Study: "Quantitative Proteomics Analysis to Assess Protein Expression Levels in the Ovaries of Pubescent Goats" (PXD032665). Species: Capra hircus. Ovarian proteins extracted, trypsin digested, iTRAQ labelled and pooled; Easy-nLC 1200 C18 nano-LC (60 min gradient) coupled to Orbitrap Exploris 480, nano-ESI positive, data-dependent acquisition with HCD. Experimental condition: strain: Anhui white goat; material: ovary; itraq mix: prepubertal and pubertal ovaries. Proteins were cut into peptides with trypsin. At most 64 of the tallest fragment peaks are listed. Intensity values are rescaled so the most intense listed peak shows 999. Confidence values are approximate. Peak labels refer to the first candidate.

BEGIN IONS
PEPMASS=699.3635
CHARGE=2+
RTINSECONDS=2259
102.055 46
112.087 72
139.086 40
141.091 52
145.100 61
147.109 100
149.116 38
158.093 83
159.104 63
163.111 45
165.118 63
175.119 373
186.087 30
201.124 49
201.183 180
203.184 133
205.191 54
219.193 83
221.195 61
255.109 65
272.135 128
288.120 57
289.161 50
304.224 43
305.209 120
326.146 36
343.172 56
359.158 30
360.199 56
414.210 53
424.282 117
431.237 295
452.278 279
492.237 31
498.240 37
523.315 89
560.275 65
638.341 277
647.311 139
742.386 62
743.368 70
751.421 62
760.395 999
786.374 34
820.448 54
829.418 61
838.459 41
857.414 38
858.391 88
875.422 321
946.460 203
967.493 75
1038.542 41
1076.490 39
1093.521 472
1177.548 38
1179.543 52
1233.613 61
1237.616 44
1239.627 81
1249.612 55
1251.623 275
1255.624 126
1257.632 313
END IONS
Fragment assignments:
m/z 760.395: y(7)
m/z 175.119: y(1)
m/z 875.422: y(8)
m/z 431.237: y(4)
m/z 452.278: b(1)
m/z 638.341: b(3)
m/z 946.460: y(9)
m/z 647.311: y(6)
m/z 272.135: y(2)-NH3
m/z 424.282: a(1)
m/z 523.315: b(2)
m/z 858.391: y(8)-NH3
m/z 158.093: y(1)-NH3
m/z 967.493: b(6)
m/z 112.087: immonium R-NH3
m/z 743.368: y(7)-NH3
m/z 560.275: y(5)
m/z 751.421: b(4)
m/z 742.386: y(7)-H2O
m/z 288.120: internal SEA
m/z 360.199: y(3)
m/z 343.172: y(3)-NH3
m/z 820.448: b(5)-H2O
m/z 414.210: y(4)-NH3
m/z 289.161: y(2)
m/z 201.124: internal LS
m/z 102.055: immonium E
m/z 1038.542: b(7)
m/z 838.459: b(5)
m/z 857.414: y(8)-H2O
m/z 359.158: internal SEAA
m/z 186.087: internal AN
Leading candidate: (+304.21)-FADLSEAANR
Confidence in the match: almost certain
Modifications: an iTRAQ 8-plex tag on the N-terminus; Mass error: -9.2 ppm; Intensity explained: 60%; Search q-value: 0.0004; Stretches of unproven order: none